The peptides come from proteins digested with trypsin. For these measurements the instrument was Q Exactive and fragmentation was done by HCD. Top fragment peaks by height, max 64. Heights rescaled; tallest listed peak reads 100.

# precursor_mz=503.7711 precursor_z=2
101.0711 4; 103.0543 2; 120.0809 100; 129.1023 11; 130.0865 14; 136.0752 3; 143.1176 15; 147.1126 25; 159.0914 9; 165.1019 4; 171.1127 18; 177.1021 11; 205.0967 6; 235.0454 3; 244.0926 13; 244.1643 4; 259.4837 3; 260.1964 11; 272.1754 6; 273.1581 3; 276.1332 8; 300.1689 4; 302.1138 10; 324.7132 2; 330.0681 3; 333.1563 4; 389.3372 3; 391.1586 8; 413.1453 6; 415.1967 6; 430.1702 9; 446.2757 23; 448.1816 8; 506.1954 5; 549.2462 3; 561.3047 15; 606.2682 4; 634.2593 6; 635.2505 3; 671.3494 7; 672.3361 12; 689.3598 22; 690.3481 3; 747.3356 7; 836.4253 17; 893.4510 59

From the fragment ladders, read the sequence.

The precursor at m/z 503.7711, charge 2+, has a neutral mass of 1005.528 Da.

y ladder from the C-terminus, baseline water + proton = 19.018:
y1 147.1126: +128.0948 = K
y2 260.1964: +113.0838 = L/I
y3 446.2757: +186.0793 = W
y4 561.3047: +115.0290 = D
y5 689.3598: +128.0551 = Q
y6 836.4253: +147.0655 = F
y7 893.4510: +57.0257 = G
Gap from the last y ion to MH+: 113.08 = L/I

Calculated mass 1005.528 Da; matched peptide LGFQDWLK. The steps do not tell L from I, so the letters chosen there are not shown by the ladders.

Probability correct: 99%
Fragment ions: y1 +K (147.11); y2 +L (260.20); y3 +W (446.28); y4 +D (561.30); y5 +Q (689.36); y6 +F (836.43); y7 +G (893.45); b2 +LG (171.11); y1-H2O (129.10); y1-NH3 (130.09); y5-H2O (671.35); y5-NH3 (672.34); b3-H2O (300.17); a2 (143.12); internal-GF-CO (177.10); internal-GF (205.10); internal-QD (244.09); internal-FQ (276.13); internal-DW (302.11); internal-GFQ (333.16); internal-FQD (391.16); internal-DWL (415.20); internal-QDW (430.17); internal-GFQD (448.18); Q immonium (101.07); F immonium (120.08); W immonium (159.09)